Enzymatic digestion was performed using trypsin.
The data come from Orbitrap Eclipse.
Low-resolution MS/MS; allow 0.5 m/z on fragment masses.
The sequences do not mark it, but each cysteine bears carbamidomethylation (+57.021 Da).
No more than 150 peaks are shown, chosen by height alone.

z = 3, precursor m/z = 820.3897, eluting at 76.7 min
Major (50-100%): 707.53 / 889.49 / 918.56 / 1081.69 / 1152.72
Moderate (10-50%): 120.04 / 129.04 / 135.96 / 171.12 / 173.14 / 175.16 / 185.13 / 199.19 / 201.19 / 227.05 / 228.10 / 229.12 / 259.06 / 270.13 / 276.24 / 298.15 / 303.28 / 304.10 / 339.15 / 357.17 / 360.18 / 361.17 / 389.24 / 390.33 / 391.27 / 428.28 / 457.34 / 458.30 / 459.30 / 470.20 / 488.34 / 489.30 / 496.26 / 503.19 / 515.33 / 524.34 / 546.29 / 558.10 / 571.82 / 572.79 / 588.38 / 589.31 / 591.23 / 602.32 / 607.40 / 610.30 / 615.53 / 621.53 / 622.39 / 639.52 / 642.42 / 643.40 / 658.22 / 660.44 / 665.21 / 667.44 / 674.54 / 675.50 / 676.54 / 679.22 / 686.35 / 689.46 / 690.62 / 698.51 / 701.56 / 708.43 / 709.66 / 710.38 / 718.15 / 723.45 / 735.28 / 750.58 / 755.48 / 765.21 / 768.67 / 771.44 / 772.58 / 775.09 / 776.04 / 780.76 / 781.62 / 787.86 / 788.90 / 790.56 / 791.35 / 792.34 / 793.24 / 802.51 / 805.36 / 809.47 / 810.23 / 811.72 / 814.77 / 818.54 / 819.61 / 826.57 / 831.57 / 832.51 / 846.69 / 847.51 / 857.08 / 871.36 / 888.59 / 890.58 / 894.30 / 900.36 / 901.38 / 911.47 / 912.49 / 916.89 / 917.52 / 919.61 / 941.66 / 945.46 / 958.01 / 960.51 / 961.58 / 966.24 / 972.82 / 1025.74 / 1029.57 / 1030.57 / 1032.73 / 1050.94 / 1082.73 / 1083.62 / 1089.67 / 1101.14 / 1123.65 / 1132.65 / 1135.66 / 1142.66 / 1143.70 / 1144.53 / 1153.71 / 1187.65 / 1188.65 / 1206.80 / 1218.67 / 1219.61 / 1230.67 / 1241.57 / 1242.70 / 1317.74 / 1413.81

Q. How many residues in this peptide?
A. It contains 22 residues.

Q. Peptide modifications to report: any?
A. No, nothing to report.

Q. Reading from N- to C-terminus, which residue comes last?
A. R = arginine.

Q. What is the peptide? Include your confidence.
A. RGEEAVEEELVEEAAETEVGQR (99%)

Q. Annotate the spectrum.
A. 175.16 = y1; 303.28 = y2; 515.33 = b9++ or a5; 571.82 = b10++; 588.38 = y5; 621.53 = b11++; 642.42 = b6; 689.46 = y6; 750.58 = b13++; 771.44 = b7; 780.76 = y14++; 889.49 = y8; 890.58 = y8 iso1; 960.51 = y9; 961.58 = y9 iso1; 1029.57 = b9; 1030.57 = b9 iso1; 1089.67 = y10; 1123.65 = y20++; 1142.66 = b10; 1143.70 = b10 iso1; 1218.67 = y11; 1219.61 = y11 iso1; 1241.57 = b11; 1242.70 = b11 iso1; 1317.74 = y12

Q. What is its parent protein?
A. Metallo-beta-lactamase domain-containing protein (TGME49_231150, A0A125YRU0), residues 499 to 520.

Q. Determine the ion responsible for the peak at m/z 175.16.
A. mz=175.16; ion=y1; description=the last residue (R), charge 1+

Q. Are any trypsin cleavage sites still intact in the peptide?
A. The count is 1, after R1.